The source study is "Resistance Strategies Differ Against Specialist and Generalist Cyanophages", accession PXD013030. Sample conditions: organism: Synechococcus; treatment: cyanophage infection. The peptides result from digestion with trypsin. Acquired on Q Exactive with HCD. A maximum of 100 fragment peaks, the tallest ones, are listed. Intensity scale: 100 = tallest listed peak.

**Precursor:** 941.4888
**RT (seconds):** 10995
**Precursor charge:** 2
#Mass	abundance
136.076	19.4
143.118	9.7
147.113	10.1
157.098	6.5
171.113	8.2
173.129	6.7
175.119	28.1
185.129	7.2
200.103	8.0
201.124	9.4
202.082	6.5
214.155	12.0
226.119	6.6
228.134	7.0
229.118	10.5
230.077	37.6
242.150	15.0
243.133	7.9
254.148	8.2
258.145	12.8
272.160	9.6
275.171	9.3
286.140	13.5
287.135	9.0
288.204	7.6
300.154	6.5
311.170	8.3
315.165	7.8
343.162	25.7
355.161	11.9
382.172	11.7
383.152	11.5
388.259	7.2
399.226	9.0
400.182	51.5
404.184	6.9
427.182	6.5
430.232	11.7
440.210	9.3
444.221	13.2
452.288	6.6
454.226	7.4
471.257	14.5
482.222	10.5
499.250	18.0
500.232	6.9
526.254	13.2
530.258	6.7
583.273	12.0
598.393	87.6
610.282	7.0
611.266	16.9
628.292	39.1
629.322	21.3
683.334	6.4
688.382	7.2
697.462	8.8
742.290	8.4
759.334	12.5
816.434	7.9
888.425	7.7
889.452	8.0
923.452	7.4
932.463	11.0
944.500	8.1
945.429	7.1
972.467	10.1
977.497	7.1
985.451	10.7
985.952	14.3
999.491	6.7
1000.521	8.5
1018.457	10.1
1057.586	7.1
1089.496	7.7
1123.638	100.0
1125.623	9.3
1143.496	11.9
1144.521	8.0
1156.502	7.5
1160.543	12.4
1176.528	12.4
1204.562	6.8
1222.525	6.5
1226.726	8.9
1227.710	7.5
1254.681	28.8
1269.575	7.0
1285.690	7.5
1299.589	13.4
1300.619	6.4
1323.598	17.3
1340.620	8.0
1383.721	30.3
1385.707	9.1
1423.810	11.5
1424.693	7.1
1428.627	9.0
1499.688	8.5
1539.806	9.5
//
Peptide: (+57.02)-GDLGVEMPAEEVPLLQK
Est. probability: 0.60
Competing matches: GD(+57.02)LGVEMPAEEVPLLQK (0.10)
The peaks do not settle the modification site.
Observed mass: 1880.963 Da
Fragment ions (best match):
* 147.113 = y1
* 275.171 = y2
* 388.259 = y3
* 598.393 = y5
* 697.462 = y6
* 1123.638 = y10
* 1254.681 = y11
* 1383.721 = y12
* 1539.806 = y14
* 230.077 = b2
* 343.162 = b3
* 400.182 = b4
* 499.250 = b5
* 628.292 = b6
* 759.334 = b7
* 258.145 = y2-NH3
* 382.172 = b4-H2O
* 610.282 = b6-H2O
* 202.082 = a2
* 315.165 = a3
* 471.257 = a5
* 143.118 = internal LG-CO
* 157.098 = internal GV
* 171.113 = internal LG
* 201.124 = internal DL-CO
* 214.155 = internal LQ-CO
* 229.118 = internal DL
* 242.150 = internal LQ
* 286.140 = internal DLG
* 399.226 = internal LGVE
* 427.182 = internal PAEE
* 452.288 = internal PLLQ
* 526.254 = internal PAEEV